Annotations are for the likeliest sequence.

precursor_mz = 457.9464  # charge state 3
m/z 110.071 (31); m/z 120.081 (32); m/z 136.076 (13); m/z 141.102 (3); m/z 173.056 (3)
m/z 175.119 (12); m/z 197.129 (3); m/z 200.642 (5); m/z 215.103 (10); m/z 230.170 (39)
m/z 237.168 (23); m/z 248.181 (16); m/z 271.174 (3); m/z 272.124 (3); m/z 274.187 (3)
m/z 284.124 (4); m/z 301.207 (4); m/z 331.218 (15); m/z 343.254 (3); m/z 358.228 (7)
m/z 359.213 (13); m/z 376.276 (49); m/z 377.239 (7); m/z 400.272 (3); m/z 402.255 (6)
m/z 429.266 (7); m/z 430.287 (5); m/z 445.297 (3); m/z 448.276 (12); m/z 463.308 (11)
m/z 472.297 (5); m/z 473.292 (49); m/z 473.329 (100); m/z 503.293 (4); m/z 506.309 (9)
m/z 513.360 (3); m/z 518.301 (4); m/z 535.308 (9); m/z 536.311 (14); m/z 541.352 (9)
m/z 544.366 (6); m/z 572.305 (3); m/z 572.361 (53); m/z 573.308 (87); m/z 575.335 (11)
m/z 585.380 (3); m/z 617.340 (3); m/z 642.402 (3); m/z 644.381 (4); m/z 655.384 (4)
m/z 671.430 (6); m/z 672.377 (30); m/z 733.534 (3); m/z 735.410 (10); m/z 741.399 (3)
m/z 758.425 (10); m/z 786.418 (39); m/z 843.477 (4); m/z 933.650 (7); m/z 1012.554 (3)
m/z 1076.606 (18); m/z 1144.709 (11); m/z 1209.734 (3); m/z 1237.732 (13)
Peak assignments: y1 (376.276); y2 (473.329); y2 2+ (237.168); b1 (359.213); b3 (573.308); b4 (672.377); b5 (786.418); a1 (331.218); a2 (430.287); a4 (644.381); a5 (758.425); int. VD (215.103); whole tag (230.170)
ID: (+229.16)-EVDVNLPK(+229.16)
Estimated confidence: almost certain
Modifications: a TMT 6/10/11-plex tag on the N-terminus and a TMT 6/10/11-plex tag on K8; Calculated mass: 1370.8175 Da; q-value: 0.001; Taxon: Homo sapiens; Observed mass: 1370.817 Da

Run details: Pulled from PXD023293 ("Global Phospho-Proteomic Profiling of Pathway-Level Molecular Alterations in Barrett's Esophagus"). The origin of the sample is Homo sapiens. The sample: material: esophageal biopsy; multiplexed: Barrett's esophagus, paired adjacent normal and non-Barrett's control biopsies. Digest: trypsin. Spectra from Q Exactive HF-X. Fragment peaks have been charge-reduced to 1+ wherever their charge could be determined.